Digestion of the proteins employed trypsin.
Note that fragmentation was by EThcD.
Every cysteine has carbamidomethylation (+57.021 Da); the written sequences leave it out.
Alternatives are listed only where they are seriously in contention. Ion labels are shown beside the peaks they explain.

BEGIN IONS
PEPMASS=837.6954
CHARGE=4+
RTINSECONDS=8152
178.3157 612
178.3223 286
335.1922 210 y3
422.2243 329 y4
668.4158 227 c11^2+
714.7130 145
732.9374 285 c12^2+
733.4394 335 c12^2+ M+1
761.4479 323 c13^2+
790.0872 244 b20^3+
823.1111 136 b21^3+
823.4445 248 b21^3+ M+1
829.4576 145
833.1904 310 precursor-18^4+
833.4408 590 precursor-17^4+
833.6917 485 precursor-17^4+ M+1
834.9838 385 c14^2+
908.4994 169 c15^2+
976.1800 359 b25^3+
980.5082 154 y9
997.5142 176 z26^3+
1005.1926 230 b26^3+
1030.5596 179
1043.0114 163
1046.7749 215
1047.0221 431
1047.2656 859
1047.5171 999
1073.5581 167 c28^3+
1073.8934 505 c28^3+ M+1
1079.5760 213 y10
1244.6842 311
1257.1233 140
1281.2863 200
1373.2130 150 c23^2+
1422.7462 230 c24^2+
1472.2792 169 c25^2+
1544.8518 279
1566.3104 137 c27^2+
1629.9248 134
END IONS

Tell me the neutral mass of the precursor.
(m/z − 1.00728) × 4 = 3346.752 Da.

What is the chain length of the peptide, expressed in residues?
29 amino acid residues.

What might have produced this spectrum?
LIDRPIRPLFPEGFM[+15.9949]NEVQVVCTVVSTSK
Confidence in the match: 99%
Lower-ranked matches: none close

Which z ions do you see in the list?
z26.

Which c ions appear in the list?
c11, c12, c13, c14, c15, c23, c24, c25, c27 and c28.